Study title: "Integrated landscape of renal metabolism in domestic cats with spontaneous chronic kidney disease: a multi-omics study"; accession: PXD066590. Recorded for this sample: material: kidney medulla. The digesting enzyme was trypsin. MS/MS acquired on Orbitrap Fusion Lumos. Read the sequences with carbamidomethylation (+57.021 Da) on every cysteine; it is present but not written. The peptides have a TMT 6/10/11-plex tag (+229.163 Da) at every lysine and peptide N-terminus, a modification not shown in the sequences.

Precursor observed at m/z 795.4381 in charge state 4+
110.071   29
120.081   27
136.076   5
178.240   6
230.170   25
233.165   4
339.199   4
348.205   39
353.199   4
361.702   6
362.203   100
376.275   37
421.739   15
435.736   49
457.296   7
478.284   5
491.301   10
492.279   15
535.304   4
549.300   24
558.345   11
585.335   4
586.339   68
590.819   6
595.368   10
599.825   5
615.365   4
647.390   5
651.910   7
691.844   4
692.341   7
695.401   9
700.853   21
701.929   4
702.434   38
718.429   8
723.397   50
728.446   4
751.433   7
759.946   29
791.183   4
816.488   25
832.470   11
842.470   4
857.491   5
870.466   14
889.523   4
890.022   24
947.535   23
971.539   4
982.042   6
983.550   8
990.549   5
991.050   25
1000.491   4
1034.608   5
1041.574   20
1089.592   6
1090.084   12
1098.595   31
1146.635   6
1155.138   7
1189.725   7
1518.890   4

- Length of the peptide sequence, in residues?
  21 residues long.

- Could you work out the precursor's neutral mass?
  It comes to 3177.723 Da, via (m/z − 1.00728) × 4.

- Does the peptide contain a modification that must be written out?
  No modifications to list.

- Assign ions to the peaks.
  [(376.275, "y1"), (491.301, "y2"), (718.429, "y4"), (832.470, "y5"), (1189.725, "y6"), (595.368, "y6++"), (651.910, "y7++"), (702.434, "y8++"), (1518.890, "y9"), (759.946, "y9++"), (816.488, "y10++"), (890.022, "y11++"), (947.535, "y12++"), (991.050, "y13++"), (1041.574, "y14++"), (1098.595, "y15++"), (1155.138, "y16++"), (457.296, "b2"), (586.339, "b3"), (723.397, "b4"), (362.203, "b4++"), (870.466, "b5"), (435.736, "b5++"), (983.550, "b6"), (492.279, "b6++"), (549.300, "b7++"), (599.825, "b8++"), (700.853, "b10++"), (751.433, "y9-NH3++"), (982.042, "y13-H2O++"), (1089.592, "y15-H2O++"), (1090.084, "y15-NH3++"), (1146.635, "y16-NH3++"), (353.199, "b4-H2O++"), (590.819, "b8-H2O++"), (691.844, "b10-H2O++"), (692.341, "b10-NH3++"), (558.345, "a3"), (695.401, "a4"), (842.470, "a5"), (791.183, "precursor-NH3++++"), (110.071, "H immonium"), (120.081, "F immonium"), (230.170, "tag ion")]

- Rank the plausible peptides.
  LNEHFLNTSDFLDTIKNNLDK, 99%

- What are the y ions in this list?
  y1, y2, y4, y5, y6, y7, y8, y9, y10, y11, y12, y13, y14, y15 and y16.

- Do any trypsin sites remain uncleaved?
  Total missed: 1 (after K16).

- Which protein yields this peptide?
  Isocitrate dehydrogenase [NADP] (IDH2, A0ABI7YM89), residues 427 to 447.